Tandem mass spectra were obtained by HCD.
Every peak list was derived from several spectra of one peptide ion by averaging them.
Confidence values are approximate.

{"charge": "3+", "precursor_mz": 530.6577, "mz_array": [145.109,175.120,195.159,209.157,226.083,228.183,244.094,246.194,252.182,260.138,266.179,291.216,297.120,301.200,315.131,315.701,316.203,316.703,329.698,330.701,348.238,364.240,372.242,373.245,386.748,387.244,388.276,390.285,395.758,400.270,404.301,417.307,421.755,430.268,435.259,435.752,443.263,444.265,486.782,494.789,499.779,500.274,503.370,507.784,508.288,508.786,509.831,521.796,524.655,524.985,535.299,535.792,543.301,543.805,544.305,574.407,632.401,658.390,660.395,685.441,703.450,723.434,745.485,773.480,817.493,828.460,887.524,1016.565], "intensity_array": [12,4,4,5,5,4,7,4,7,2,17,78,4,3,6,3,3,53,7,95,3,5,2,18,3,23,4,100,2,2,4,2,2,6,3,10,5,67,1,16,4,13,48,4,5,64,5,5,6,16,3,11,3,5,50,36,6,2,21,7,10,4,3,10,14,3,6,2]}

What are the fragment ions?
390.29,y2
330.70,b3++
291.22,y1
444.27,b5++
508.79,b6++
544.31,b7++
503.37,y3
574.41,y4
387.24,b4++
660.40,b3
266.18,b2++
524.99,prec-NH3+++
817.49,y6
500.27,b6-NH3++
145.11,cleaved tag
535.79,b7-NH3++
703.45,y5
435.75,b5-NH3++
773.48,b4
685.44,y5-H2O
244.09,int(NE)
315.13,int(NEA)
632.40,a3
524.66,prec-H2O+++
887.52,b5
521.80,y8-NH3++
209.16,b1++
226.08,int(NE-H2O)
499.78,b6-H2O++
297.12,int(NEA-H2O)
435.26,b5-H2O++
535.30,b7-H2O++
745.49,a4
1016.57,b6
417.31,b1

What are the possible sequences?
* [iTRAQ4plex]-K[iTRAQ4plex]NEINEAIVK[iTRAQ4plex] (prob. 99%)

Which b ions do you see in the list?
b1, b2, b3, b4, b5, b6 and b7.

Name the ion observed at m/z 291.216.
That's y1 at m/z 291.216, in other words the last residue (K), charge 1+.

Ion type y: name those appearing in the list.
y1, y2, y3, y4, y5 and y6.